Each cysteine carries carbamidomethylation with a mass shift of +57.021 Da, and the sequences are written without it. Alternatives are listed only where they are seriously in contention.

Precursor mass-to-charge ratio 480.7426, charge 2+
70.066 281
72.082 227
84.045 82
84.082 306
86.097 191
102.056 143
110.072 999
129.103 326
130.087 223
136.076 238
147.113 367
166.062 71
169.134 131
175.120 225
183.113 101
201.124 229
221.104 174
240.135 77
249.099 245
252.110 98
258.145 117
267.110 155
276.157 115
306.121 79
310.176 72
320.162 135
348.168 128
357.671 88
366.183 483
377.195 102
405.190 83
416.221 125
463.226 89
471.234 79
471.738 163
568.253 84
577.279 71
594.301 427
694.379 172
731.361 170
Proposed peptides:
#1 EHGVYVEK, 0.99
Elemental formula: C43H65N11O14
Calculated monoisotopic mass: 959.4712 Da
Precursor error: -0.6 ppm
Share of listed intensity explained: 58%
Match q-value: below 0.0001
Observed mass: 959.471 Da
Order not shown by the fragments: G3-V6
Assigned peaks:
- 110.072: imm H
- 147.113: y1
- 129.103: y1-H2O
- 84.082: imm K-NH3
- 249.099: b2-H2O
- 136.076: imm Y
- 72.082: imm V
- 130.087: y1-NH3
- 694.379: y6
- 471.738: p-H2O++
- 267.110: b2
- 102.056: a1
- 320.162: int(GVY)
- 416.221: y7++
- 258.145: y2-H2O
- 276.157: y2
- 568.253: b5-H2O
- 405.190: b4-H2O
- 84.045: imm E-H2O
- 306.121: b3-H2O
- 310.176: y5-H2O++

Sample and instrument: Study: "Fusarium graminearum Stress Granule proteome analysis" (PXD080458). The sample material stems from Fusarium graminearum. Peptides were generated by digestion with trypsin. MS/MS acquired on Q Exactive.